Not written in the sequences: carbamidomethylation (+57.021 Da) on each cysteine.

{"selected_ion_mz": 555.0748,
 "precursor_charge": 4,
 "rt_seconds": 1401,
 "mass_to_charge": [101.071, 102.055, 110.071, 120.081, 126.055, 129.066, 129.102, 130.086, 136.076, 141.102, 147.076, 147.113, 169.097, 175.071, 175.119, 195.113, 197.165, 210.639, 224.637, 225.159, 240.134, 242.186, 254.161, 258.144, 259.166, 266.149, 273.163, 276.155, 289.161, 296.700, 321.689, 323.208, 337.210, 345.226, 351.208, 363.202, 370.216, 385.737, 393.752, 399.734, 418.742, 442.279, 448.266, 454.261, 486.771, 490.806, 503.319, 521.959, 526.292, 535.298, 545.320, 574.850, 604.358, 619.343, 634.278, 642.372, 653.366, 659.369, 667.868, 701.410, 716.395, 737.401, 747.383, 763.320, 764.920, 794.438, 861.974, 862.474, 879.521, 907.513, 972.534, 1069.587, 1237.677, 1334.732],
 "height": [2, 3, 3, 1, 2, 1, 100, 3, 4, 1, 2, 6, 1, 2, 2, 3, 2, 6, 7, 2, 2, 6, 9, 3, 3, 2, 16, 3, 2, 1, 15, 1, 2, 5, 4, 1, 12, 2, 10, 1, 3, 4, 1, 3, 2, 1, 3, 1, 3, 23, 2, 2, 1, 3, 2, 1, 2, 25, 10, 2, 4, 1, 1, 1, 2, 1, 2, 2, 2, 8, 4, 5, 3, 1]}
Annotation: y1 147.113, y2 276.155, y4 503.319, y6 747.383, y8 972.534, y8^2+ 486.771, y9 1069.587, y9^2+ 535.298, y11 1237.677, y11^2+ 619.343, y12 1334.732, y12^2+ 667.868, y13^2+ 716.395, y14^2+ 764.920, y16^2+ 861.974, y18^3+ 659.369, b2 242.186, b5^2+ 296.700, b6^2+ 345.226, b7^2+ 393.752, b8^2+ 442.279, b9^2+ 490.806, b11^2+ 574.850, b13^3+ 448.266, b17^2+ 907.513, y1-H2O 129.102, y1-NH3 130.086, y2-H2O 258.144, y9-H2O^2+ 526.292, b2-NH3 225.159, internal PPA 266.149, internal PPK 323.208, internal PPPA 363.202, internal PRPPP 545.320, internal PRPPPP 642.372, imm E 102.055, y16^2+ 13C 862.474
Suggested sequence: LKPRPPPPPPAPPKEDVKEK
Match confidence: 0.99
Modified residues: none; Monoisotopic mass: 2216.2681 Da; Intensity explained: 67%; Bond coverage: 15 of 19; Protein's organism: Homo sapiens; Neutral mass: 2216.270 Da; Order not shown by the fragments: L1-K2, P3-R4, P10-A11, E15-D16

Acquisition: Organism of origin: Homo sapiens. Proteins were cut into peptides with trypsin. Fragmentation type: HCD.